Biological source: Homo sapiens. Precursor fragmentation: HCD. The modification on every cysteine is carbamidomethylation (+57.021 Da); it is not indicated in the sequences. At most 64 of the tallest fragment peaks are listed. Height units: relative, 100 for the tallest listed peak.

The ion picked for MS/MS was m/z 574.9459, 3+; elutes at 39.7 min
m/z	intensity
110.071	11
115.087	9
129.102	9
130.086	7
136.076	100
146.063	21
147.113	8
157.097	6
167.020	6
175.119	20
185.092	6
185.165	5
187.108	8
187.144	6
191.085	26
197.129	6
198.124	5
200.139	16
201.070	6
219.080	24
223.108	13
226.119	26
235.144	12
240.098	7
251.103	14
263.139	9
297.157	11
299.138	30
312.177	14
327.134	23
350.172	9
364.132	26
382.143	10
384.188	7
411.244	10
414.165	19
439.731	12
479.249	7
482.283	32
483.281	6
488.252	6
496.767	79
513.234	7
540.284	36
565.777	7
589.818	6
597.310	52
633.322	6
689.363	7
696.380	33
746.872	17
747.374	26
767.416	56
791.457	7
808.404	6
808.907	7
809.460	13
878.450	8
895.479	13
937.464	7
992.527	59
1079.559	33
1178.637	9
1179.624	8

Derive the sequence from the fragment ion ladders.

Neutral mass 1721.816 Da (precursor m/z 574.9459, 3+).

Series: y; read from: C-terminus; start: water plus a proton (19.018):
y1 175.119: +156.101 = R
y2 312.177: +137.058 = H
y3 411.244: +99.067 = V
y4 482.283: +71.039 = A
y5 597.310: +115.027 = D
y6 696.380: +99.070 = V
y7 767.416: +71.036 = A
y8 895.479: +128.063 = Q
y9 992.527: +97.048 = P
y10 1079.559: +87.032 = S
y11 1178.637: +99.078 = V
Beyond the last y ion, up to the whole peptide (MH+): 544.19 = unidentified residues

b ions: N-terminus first, starting mass one proton (1.007):
b2 219.080: +218.073 = possibly A + M(+15.99), or M + S
b3 382.143: +163.063 = Y

From b 382.143, y 1178.637 and the neutral mass: 163.05 = Y

Result: <gap 218.073>YYVSPQAVDAVHR, incomplete where a mass is shown.

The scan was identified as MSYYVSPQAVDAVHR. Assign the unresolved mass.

218.073: MS, 218.073 by calculation
The whole peptide comes to 1721.820 Da, against 1721.816 measured.

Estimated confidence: secure, 99%
Peak assignments:
Y immonium	136.08
y9++	496.77
y9	992.53
y7	767.42
y5	597.31
y10++	540.28
y6	696.38
y10	1079.56
y4	482.28
internal YY-CO	299.14
b3-H2O	364.13
a2	191.09
internal PQ	226.12
b2	219.08
internal YY	327.13
y1	175.12
internal SYY	414.17
internal SY	251.10
y2	312.18
y8	895.48
internal SY-CO	223.11
y8-NH3++	439.73
internal YV-CO	235.14
H immonium	110.07
internal PQA	297.16
b3	382.14
y3	411.24
internal YVS	350.17
internal YV	263.14
y11	1178.64
internal VS	187.11
y8-NH3	878.45
internal SPQA	384.19
internal SYYV	513.23
y11++	589.82
internal SP	185.09
y9-NH3++	488.25
internal SP-CO	157.10
b2-H2O	201.07
internal PQ-CO	198.12